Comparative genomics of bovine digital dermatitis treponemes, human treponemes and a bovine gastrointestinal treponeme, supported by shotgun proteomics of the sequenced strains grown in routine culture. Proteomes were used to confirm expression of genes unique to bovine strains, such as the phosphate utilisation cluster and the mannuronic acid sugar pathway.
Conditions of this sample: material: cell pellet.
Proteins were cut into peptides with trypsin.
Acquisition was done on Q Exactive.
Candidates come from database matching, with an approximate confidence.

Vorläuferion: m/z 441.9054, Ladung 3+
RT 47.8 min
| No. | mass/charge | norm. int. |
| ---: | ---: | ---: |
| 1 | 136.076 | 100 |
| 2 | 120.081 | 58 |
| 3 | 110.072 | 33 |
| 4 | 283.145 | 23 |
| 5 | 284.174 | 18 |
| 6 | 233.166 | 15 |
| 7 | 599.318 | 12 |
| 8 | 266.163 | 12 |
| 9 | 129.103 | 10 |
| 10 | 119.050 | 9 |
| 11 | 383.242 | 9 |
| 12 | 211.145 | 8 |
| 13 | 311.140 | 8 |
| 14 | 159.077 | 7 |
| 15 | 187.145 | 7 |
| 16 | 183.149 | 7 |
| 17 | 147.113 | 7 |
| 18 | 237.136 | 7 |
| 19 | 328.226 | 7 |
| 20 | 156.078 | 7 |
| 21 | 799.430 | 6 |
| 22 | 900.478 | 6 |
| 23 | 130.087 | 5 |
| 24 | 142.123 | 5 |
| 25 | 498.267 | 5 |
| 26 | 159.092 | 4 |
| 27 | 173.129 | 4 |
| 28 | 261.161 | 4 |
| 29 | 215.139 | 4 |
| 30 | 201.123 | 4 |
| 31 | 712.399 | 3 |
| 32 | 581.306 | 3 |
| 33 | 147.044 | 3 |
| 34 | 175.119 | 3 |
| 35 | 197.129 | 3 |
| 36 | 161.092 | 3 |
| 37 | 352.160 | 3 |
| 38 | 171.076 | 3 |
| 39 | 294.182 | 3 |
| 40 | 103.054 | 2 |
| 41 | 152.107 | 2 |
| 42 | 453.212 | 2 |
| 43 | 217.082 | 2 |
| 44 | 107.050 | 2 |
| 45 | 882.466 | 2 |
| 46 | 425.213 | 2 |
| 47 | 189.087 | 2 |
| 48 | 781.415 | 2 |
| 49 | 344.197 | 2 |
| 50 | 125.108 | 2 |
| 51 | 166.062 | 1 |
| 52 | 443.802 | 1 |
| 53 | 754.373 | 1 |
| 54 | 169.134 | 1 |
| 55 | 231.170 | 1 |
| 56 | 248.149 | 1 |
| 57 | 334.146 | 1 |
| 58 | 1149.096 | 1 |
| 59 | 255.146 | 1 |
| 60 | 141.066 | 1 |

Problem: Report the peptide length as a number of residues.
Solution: 11 residues long.

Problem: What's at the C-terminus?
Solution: Lysine (K).

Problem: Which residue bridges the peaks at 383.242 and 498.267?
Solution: The difference is 115.025, which corresponds to aspartate (D), residue mass 115.027.

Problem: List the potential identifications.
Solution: YFLTSLTDVHK
Est. probability: 99%

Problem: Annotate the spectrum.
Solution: 136.076 (imm(Y)), 120.081 (imm(F)), 110.072 (imm(H)), 283.145 (a2), 284.174 (y2), 233.166 (internal FL-28), 599.318 (y5), 266.163 (y2-18), 129.103 (y1-18), 383.242 (y3), 311.140 (b2), 187.145 (internal LT-28), 147.113 (y1), 237.136 (internal VH), 799.430 (y7), 900.478 (y8), 130.087 (y1-17), 498.267 (y4), 173.129 (internal SL-28), 261.161 (internal FL), 215.139 (internal LT), 201.123 (internal SL), 712.399 (y6), 581.306 (y5-18), 197.129 (internal LT-18), 161.092 (internal TS-28), 352.160 (internal DVH), 171.076 (internal TS-18), 453.212 (internal TDVH), 217.082 (internal TD), 882.466 (y8-18), 189.087 (internal TS), 781.415 (y7-18)

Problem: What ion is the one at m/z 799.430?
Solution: That peak, m/z 799.430, is y7: the last 7 residues (SLTDVHK), charge 1+.

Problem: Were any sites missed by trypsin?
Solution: None.

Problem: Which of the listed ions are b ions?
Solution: b2.

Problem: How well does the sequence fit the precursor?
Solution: +5.5 ppm, based on a calculated m/z of 441.9030.